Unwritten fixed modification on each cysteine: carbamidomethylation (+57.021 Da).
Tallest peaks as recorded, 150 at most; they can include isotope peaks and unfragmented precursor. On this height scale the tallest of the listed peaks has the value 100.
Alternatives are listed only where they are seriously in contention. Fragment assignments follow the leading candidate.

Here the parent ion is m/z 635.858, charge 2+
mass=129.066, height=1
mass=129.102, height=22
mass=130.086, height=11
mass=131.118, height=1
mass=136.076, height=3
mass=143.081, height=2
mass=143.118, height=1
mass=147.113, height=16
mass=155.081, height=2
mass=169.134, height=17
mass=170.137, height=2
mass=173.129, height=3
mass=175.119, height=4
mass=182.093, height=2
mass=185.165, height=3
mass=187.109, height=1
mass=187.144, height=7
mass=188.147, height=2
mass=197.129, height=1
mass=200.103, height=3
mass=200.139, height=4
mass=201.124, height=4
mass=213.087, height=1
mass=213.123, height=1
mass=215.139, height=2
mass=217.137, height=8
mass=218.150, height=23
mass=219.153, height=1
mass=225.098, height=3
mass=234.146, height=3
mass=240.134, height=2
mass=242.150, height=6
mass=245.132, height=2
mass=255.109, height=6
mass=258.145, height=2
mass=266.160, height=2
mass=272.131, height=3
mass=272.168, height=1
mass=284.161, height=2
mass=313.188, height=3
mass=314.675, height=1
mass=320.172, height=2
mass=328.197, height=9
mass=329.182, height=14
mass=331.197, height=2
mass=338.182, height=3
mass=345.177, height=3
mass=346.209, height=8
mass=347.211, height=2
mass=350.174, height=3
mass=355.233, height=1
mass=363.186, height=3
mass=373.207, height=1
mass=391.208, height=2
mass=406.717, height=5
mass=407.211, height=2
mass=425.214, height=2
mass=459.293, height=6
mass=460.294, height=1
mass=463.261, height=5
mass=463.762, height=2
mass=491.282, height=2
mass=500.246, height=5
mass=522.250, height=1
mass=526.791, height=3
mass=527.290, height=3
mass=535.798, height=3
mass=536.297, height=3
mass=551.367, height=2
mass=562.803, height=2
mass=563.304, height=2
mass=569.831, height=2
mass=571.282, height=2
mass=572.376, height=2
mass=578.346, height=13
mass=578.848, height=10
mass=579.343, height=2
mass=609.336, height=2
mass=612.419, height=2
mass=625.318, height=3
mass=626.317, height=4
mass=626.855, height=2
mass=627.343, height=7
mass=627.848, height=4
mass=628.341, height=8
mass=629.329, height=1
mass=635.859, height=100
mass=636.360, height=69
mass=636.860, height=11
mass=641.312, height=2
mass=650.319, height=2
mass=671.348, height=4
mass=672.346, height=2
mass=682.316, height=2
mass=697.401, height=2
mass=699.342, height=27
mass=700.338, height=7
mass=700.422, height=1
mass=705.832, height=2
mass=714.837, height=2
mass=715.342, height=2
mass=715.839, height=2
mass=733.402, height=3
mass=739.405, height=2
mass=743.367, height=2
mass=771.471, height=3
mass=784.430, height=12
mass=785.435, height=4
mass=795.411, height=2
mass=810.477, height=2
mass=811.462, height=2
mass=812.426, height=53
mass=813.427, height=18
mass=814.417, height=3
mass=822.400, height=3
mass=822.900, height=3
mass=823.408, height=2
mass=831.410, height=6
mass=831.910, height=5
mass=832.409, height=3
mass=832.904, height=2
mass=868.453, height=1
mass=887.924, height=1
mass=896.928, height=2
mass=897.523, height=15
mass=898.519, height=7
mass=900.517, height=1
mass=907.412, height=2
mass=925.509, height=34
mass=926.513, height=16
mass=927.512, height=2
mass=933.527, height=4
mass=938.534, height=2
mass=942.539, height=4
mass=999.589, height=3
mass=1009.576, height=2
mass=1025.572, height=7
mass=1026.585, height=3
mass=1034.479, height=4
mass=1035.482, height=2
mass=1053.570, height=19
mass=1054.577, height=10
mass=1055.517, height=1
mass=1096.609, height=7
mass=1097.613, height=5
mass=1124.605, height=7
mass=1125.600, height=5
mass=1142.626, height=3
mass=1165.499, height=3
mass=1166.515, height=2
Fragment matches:
m/z 147.113: y1
m/z 218.150: y2
m/z 346.209: y3
m/z 459.293: y4
m/z 572.376: y5
m/z 771.471: y8
m/z 900.517: y9
m/z 999.589: y10
m/z 578.346: y11(2+)
m/z 272.131: b2
m/z 500.246: b4
m/z 571.282: b5
m/z 699.342: b7
m/z 350.174: b7(2+)
m/z 812.426: b8
m/z 406.717: b8(2+)
m/z 925.509: b9
m/z 463.261: b9(2+)
m/z 1053.570: b10
m/z 527.290: b10(2+)
m/z 1124.605: b11
m/z 562.803: b11(2+)
m/z 129.102: y1-18
m/z 130.086: y1-17
m/z 200.139: y2-18
m/z 201.124: y2-17
m/z 328.197: y3-18
m/z 329.182: y3-17
m/z 569.831: y11-17(2+)
m/z 255.109: b2-17
m/z 682.316: b7-17
m/z 671.348: a7
m/z 784.430: a8
m/z 1025.572: a10
m/z 1096.609: a11
m/z 626.855: precursor-18(2+)
m/z 627.343: precursor-17(2+)
m/z 635.859: precursor(2+)
m/z 129.066: internal AG
m/z 200.103: internal QA
m/z 242.150: internal LQ
m/z 313.188: internal LQA
m/z 355.233: internal LLQ
m/z 219.153: y2 iso1
m/z 347.211: y3 iso1
m/z 460.294: y4 iso1
m/z 463.762: b9(2+) iso1
m/z 563.304: b11(2+) iso1
m/z 578.848: y11(2+) iso1
m/z 627.848: precursor-17(2+) iso1
m/z 636.360: precursor(2+) iso1
m/z 636.860: precursor(2+) iso2
m/z 672.346: a7 iso1
m/z 785.435: a8 iso1
m/z 813.427: b8 iso1
m/z 926.513: b9 iso1
m/z 927.512: b9 iso2
m/z 1054.577: b10 iso1
m/z 1097.613: a11 iso1
m/z 1125.600: b11 iso1
Proposed sequence: N[Deamidated]RVEAGALLQAK
Match probability: 0.99
Mods: deamidation on N1
Elemental formula: C54H95N17O18
Calculated monoisotopic mass: 1269.7041 Da
Share of listed intensity explained: 71%
Cleavages seen: 10 of 11
Protein: Phakinin (BFSP2, Q13515)
Residues whose order the peaks leave open: G6-A7

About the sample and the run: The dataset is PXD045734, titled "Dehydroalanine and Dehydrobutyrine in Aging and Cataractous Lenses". Source species: Homo sapiens. Conditions of this sample: material: lens fiber cells; extract: urea-insoluble fraction. Digestion: trypsin. These are HCD spectra acquired on Q Exactive.